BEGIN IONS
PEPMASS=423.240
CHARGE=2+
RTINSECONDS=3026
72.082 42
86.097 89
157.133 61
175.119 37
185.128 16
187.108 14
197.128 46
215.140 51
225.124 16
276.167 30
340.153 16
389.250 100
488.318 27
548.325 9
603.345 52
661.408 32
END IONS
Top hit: ELDVLTR
Match confidence: secure
Elemental formula: C36H64N10O13
Explained intensity: 72%
Backbone bonds with an ion: 5 of 6
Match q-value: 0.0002
Protein: Ribosome-recycling factor (frr, A0A4Y4B2C8)
Residues: 158-164
Observed mass: 844.465 Da
Order not shown by the fragments: E1-L2
Ions assigned: 175.12 (y1), 276.17 (y2), 389.25 (y3), 488.32 (y4), 603.35 (y5), 225.12 (b2-H2O), 340.15 (b3-H2O), 215.14 (a2), 72.08 (V immonium), 86.10 (L/I immonium)

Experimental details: The sample material stems from Microbacterium sp. Enzyme: trypsin. Tandem mass spectra were obtained on Q Exactive HF.